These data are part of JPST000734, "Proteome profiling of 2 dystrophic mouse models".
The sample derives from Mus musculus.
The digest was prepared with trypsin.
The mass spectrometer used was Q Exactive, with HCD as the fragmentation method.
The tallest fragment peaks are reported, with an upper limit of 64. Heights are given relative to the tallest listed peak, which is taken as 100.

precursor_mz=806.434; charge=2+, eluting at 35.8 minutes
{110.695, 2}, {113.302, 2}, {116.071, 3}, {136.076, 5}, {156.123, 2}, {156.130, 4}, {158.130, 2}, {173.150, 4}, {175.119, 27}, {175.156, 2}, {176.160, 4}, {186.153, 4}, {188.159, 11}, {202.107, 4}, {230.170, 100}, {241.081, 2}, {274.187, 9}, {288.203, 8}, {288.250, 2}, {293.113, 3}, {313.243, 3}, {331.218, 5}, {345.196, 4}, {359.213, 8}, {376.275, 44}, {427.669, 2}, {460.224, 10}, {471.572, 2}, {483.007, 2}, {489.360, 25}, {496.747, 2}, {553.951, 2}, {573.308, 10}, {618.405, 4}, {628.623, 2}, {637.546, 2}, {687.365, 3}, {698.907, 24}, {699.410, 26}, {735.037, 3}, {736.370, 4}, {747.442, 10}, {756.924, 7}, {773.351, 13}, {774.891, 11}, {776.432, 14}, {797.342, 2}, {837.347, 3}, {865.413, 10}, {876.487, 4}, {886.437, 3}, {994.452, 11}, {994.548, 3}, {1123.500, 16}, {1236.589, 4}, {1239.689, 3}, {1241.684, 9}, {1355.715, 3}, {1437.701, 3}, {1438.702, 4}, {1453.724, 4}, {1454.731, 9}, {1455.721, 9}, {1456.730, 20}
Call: [TMT6plex]-DK[Succinyl]YEEEIK[TMT6plex]
Probability correct: 90%
Runners-up: none close
Elemental formula: C66[13C]8H116N12[15N]2O25
Matched intensity: 44%
Order taken from the database: none
Annotation:
{110.695, 2} (none), {113.302, 2} (none), {116.071, 3} (none), {136.076, 5} (immonium Y), {156.123, 2} (none), {156.130, 4} (none), {158.130, 2} (none), {173.150, 4} (none), {175.119, 27} (none), {175.156, 2} (none), {176.160, 4} (none), {186.153, 4} (none), {188.159, 11} (none), {202.107, 4} (none), {230.170, 100} (whole tag), {241.081, 2} (none), {274.187, 9} (none), {288.203, 8} (none), {288.250, 2} (none), {293.113, 3} (none), {313.243, 3} (none), {331.218, 5} (none), {345.196, 4} (b1), {359.213, 8} (none), {376.275, 44} (y1), {427.669, 2} (none), {460.224, 10} (none), {471.572, 2} (none), {483.007, 2} (none), {489.360, 25} (y2), {496.747, 2} (none), {553.951, 2} (none), {573.308, 10} (b2), {618.405, 4} (y3), {628.623, 2} (none), {637.546, 2} (none), {687.365, 3} (none), {698.907, 24} (none), {699.410, 26} (none), {735.037, 3} (none), {736.370, 4} (b3), {747.442, 10} (y4), {756.924, 7} (none), {773.351, 13} (none), {774.891, 11} (none), {776.432, 14} (none), {797.342, 2} (none), {837.347, 3} (none), {865.413, 10} (b4), {876.487, 4} (y5), {886.437, 3} (none), {994.452, 11} (b5), {994.548, 3} (none), {1123.500, 16} (b6), {1236.589, 4} (b7), {1239.689, 3} (none), {1241.684, 9} (none), {1355.715, 3} (none), {1437.701, 3} (none), {1438.702, 4} (none), {1453.724, 4} (none), {1454.731, 9} (none), {1455.721, 9} (none), {1456.730, 20} (none)